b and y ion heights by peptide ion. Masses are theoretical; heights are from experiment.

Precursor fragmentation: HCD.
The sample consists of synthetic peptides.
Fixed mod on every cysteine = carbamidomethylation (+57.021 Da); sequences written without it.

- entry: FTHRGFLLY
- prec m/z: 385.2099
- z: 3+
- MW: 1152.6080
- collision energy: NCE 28
	182.08,100 y(1)
	249.12,5 b(2)
	295.17,5 y(2)
	300.16,2 b(5)++
	373.69,49 b(6)++
	430.23,68 b(7)++
	486.77,13 b(8)++
	542.28,2 b(4)
	599.30,7 b(5)
	746.37,45 b(6)
	859.46,73 b(7)
//

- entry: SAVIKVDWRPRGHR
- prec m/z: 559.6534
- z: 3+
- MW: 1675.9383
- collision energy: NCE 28
	159.08,10 b(2)
	175.12,18 y(1)
	258.14,25 b(3)
	311.68,2 y(5)++
	312.18,1 y(2)
	369.20,1 y(3)
	371.23,4 b(4)
	389.73,1 y(6)++
	482.77,100 y(7)++
	499.32,1 b(5)
	525.30,2 y(4)
	528.30,1 b(9)++
	540.28,6 y(8)++
	589.82,15 y(9)++
	598.39,3 b(6)
	622.35,2 y(5)
	653.87,27 y(10)++
	654.88,3 b(11)++
	710.41,26 y(11)++
	713.42,23 b(7)
	751.92,17 b(13)++
	759.94,8 y(12)++
	795.46,1 y(13)++
//

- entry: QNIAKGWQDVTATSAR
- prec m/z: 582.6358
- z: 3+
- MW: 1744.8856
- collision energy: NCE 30
	175.12,10 y(1)
	243.11,8 b(2)
	333.19,7 y(3)
	356.19,3 b(3)
	434.24,31 y(4)
	505.27,39 y(5)
	606.32,100 y(6)
	660.34,6 y(12)++
	695.86,16 y(13)++
	705.39,19 y(7)
	752.40,12 y(14)++
	809.42,6 y(15)++
	820.42,32 y(8)
	948.47,3 y(9)
	1041.51,5 b(9)
	1191.58,6 y(11)
//